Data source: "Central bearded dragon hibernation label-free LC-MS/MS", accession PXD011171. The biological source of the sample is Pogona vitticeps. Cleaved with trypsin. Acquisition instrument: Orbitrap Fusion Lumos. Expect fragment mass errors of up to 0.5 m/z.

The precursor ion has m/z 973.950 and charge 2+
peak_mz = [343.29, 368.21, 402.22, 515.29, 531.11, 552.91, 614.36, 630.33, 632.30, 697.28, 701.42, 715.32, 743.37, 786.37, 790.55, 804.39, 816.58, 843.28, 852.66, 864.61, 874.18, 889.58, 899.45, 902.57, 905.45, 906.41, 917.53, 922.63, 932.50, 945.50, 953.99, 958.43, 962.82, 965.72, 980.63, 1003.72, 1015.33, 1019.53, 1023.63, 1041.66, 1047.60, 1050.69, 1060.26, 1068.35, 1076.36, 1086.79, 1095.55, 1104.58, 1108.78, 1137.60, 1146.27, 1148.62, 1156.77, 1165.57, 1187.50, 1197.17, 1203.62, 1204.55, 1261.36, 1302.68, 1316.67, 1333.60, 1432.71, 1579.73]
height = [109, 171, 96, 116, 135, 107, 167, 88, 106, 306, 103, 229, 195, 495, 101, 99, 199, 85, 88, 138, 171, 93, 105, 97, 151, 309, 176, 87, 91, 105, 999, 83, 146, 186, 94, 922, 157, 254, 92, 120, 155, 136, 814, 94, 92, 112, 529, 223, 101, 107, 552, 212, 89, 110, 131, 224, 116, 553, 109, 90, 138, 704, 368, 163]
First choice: GYFFVEGQLYC(cam)EAHAR
How sure: 99%
Modified residues: carbamidomethylation on C11
Calculated mass: 1945.8781 Da
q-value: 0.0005
From protein: PDZ and LIM domain protein 3 (PDLIM3, A0A6J0UD35)
Species: Pogona vitticeps
Fragment annotation:
- 1333.60: y11
- 1204.55: y10
- 1432.71: y12
- 906.41: y7
- 1019.53: y8
- 715.32: a6
- 743.37: y6 or b6
- 368.21: b3
- 614.36: b5
- 1579.73: y13
- 1187.50: b10-NH3 or y10-NH3
- 1041.66: b9
- 515.29: b4
- 945.50: y15 2+
- 790.55: y13 2+